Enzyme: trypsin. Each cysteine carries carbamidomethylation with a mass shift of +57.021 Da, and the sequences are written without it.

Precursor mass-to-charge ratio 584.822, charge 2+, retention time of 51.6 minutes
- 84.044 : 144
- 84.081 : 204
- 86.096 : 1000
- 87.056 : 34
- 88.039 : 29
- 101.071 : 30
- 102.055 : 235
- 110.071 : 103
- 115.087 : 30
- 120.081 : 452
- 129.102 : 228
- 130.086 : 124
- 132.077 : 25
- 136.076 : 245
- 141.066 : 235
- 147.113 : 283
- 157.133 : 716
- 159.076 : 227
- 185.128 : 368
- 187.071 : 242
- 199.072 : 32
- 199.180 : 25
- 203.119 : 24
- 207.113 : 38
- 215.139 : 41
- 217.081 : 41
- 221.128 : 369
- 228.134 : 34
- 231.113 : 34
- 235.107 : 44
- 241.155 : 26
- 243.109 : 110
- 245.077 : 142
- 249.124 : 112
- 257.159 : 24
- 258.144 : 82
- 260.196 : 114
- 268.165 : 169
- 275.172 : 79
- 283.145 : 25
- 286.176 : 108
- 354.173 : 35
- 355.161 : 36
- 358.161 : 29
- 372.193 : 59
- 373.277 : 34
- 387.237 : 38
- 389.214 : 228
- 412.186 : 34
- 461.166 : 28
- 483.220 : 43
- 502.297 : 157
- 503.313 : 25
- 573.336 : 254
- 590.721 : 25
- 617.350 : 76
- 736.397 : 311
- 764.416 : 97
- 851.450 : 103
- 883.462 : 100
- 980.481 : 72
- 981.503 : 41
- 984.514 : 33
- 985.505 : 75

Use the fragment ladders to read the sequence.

The precursor has m/z 584.822 and charge 2+, which gives a neutral mass of 1167.629 Da.

y-ion series, C-terminus onward, starting at 19.018 (water plus a proton):
y1 147.113: +128.095 = K
y2 275.172: +128.059 = Q
y3 389.214: +114.042 = N
y4 502.297: +113.083 = L/I
y5 573.336: +71.039 = A
y6 736.397: +163.061 = Y
y7 883.462: +147.065 = F
y8 984.514: +101.052 = T
Subtracting the last y ion from MH+: 184.12 = tentatively A + L/I, order unknown

The b series goes from the N-terminus, and its starting value is a proton (1.007):
b2 185.128: +184.121 = tentatively A + L/I, order unknown
b3 286.176: +101.048 = T

What the steps support is <gap 184.121>TFYALNQK; they leave the rest open. Leu and Ile weigh the same, so both are written L.

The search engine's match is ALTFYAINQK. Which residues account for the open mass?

- AL: calculated 184.121, observed 184.121
Peptide mass: 1167.629 Da (calculated).

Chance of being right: 99%
Fragment annotation: 84.04 = imm(Q-NH3), 84.08 = imm(K-NH3), 86.10 = imm(L/I), 87.06 = imm(N), 101.07 = imm(Q), 120.08 = imm(F), 129.10 = y1-H2O, 130.09 = y1-NH3, 136.08 = imm(Y), 147.11 = y1, 157.13 = a2, 185.13 = b2, 207.11 = int(YA-CO), 215.14 = int(LT), 221.13 = int(TF-CO), 228.13 = int(IN), 231.11 = int(TF-H2O), 235.11 = int(YA), 243.11 = int(NQ), 249.12 = int(TF), 257.16 = y2-H2O, 258.14 = y2-NH3, 268.17 = b3-H2O, 275.17 = y2, 286.18 = b3, 389.21 = y3, 412.19 = int(TFY), 483.22 = int(TFYA), 502.30 = y4, 573.34 = y5, 736.40 = y6, 883.46 = y7, 984.51 = y8
Another precursor seems to contribute: ADESFDEIIK/2 at m/z 583.78, with 187.07 = b2, 260.20 = y2, 373.28 = y3, 617.35 = y5, 764.42 = y6, 851.45 = y7